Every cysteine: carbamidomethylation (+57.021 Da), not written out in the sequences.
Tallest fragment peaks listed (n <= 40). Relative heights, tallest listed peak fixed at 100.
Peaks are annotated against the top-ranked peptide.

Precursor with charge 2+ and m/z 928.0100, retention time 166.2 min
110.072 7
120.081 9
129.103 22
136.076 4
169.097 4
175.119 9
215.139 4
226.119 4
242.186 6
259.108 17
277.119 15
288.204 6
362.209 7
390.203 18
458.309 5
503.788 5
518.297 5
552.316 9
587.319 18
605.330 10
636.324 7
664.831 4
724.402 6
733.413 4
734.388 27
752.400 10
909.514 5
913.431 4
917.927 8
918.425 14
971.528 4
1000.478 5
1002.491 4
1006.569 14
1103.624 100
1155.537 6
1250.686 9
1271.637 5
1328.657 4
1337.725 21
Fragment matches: 175.119 [y1] | 288.204 [y2] | 458.309 [y4] | 909.514 [y9] | 1006.569 [y10] | 503.788 [y10(2+)] | 1103.624 [y11] | 552.316 [y11(2+)] | 1250.686 [y12] | 1337.725 [y13] | 733.413 [y14(2+)] | 277.119 [b2] | 390.203 [b3] | 518.297 [b4] | 605.330 [b5] | 752.400 [b6] | 724.402 [y14-18(2+)] | 259.108 [b2-18] | 587.319 [b5-18] | 734.388 [b6-18] | 362.209 [a3] | 169.097 [int PA] | 226.119 [int GPA] | 242.186 [int LK] | 120.081 [immonium F]
ID: (ac)-SFLKSFPPPGPAEGLLR (99%)
Modifications: acetylation on the N-terminus; Chemical formula: C88H135N21O23; Monoisotopic mass: 1854.0040 Da; Precursor error: +0.8 ppm; Explained intensity: 77%; Bond coverage: 10 of 16; Protein match: Methylosome subunit pICln (CLNS1A, P54105); Position in protein: 2-18; Species: Homo sapiens; Measured neutral mass: 1854.005 Da; Stretches of unproven order: S1-F2, P9-E13, G14-L15

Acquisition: Origin (species): Homo sapiens. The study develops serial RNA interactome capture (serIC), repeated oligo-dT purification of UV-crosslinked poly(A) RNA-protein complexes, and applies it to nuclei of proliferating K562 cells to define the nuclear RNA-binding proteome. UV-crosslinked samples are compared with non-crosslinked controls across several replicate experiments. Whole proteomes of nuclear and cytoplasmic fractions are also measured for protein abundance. Recorded for this sample: strain: K562; material: cytoplasmic fraction; extract: total protein; method: nanoLC-MS/MS Q Exactive Plus, data-dependent. Cleaved with trypsin. Fragmentation type: HCD.